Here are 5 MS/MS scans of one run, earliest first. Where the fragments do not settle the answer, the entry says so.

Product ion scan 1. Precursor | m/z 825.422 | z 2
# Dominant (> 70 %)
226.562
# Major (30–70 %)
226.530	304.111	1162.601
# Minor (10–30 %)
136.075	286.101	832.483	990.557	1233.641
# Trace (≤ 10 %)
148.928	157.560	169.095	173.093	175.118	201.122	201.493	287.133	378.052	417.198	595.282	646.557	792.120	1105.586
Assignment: TSDIAGDGTTTATVLAR, 0.90
Ions assigned: {"175.12": "y1", "832.48": "y8", "990.56": "y10", "1105.59": "y11", "1162.60": "y12", "1233.64": "y13", "304.11": "b3", "417.20": "b4", "286.10": "b3-H2O", "173.09": "int(TA)", "201.12": "int(TV)"}

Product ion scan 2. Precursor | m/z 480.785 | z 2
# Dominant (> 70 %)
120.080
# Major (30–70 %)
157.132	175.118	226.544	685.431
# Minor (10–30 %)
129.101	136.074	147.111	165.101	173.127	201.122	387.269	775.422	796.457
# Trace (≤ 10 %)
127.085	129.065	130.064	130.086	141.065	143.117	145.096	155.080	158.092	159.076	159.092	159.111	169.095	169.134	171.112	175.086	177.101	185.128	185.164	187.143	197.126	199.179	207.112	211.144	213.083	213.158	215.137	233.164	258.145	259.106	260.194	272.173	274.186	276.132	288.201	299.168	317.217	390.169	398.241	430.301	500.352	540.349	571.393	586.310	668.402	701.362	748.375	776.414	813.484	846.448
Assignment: FQNALLVR, 0.65; else FQNALIVR, 0.30
Leucine and isoleucine cannot be told apart here.
Ions assigned for the first candidate: {"175.12": "y1", "274.19": "y2", "387.27": "y3", "500.35": "y4", "571.39": "y5", "685.43": "y6", "813.48": "y7", "276.13": "b2", "158.09": "y1-NH3", "668.40": "y6-NH3", "796.46": "y7-NH3", "259.11": "b2-NH3", "299.17": "int(NAL)", "120.08": "imm(F)"}

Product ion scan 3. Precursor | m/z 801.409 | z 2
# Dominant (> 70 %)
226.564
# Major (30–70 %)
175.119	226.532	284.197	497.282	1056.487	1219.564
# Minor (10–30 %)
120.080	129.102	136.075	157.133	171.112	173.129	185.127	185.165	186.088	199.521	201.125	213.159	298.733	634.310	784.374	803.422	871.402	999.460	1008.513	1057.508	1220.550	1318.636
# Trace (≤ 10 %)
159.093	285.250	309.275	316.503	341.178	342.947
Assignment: VALVYGQMNEPPGAR, 0.99
Ions assigned: {"175.12": "y1", "497.28": "y5", "871.40": "y8", "999.46": "y9", "1056.49": "y10", "1219.56": "y11", "1318.64": "y12", "171.11": "b2", "284.20": "b3", "136.08": "imm(Y)"}

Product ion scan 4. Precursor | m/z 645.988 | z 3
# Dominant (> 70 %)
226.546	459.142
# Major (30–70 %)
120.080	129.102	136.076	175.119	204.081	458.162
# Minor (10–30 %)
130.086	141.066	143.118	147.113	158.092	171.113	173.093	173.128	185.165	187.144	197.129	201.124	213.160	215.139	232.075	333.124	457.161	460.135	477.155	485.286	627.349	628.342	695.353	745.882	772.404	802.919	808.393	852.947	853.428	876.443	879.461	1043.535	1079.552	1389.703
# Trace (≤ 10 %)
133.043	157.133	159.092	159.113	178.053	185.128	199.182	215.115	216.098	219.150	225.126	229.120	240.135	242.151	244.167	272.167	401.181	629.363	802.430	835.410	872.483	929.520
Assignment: C(cam)ATITPDEARVEEFGLK, 0.90
Ions assigned: {"147.11": "y1", "159.11": "y3++", "1389.70": "y12", "695.35": "y12++", "745.88": "y13++", "802.43": "y14++", "852.95": "y15++", "232.08": "b2", "333.12": "b3", "129.10": "y1-H2O", "130.09": "y1-NH3", "879.46": "y16-H2O++", "133.04": "a1", "204.08": "a2", "120.08": "imm(F)"}

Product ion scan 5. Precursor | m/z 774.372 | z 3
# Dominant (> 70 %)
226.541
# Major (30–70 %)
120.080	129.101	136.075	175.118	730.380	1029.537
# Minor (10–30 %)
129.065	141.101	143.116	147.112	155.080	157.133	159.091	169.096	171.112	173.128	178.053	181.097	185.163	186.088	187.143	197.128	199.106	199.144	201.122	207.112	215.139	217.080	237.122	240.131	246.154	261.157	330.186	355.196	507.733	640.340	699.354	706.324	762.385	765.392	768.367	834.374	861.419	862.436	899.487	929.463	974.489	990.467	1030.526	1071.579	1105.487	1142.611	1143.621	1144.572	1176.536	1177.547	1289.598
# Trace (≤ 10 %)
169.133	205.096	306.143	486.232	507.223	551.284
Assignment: MPSAVGYQPTLADEMGQLQER, 0.99
Ions assigned: {"175.12": "y1", "730.38": "y6", "861.42": "y7", "990.47": "y8", "1105.49": "y9", "1176.54": "y10", "1289.60": "y11", "486.23": "b5", "706.32": "b7", "834.37": "b8", "768.37": "precursor-H2O+++", "355.20": "int(PSAV)", "136.08": "imm(Y)", "1177.55": "y10 M+1"}

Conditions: Proteins recovered from the wall material of a royal tomb were analysed by metaproteomics, without prior assumptions, to identify proteins and their taxonomic origins and so reconstruct the materials used in consecration rituals. One wall sample was prepared with short or long SDS-PAGE migration, with or without cysteine-modifying reagents. The sample: material: tomb wall material. For digestion, trypsin was used. Spectra were acquired on Orbitrap Exploris 480.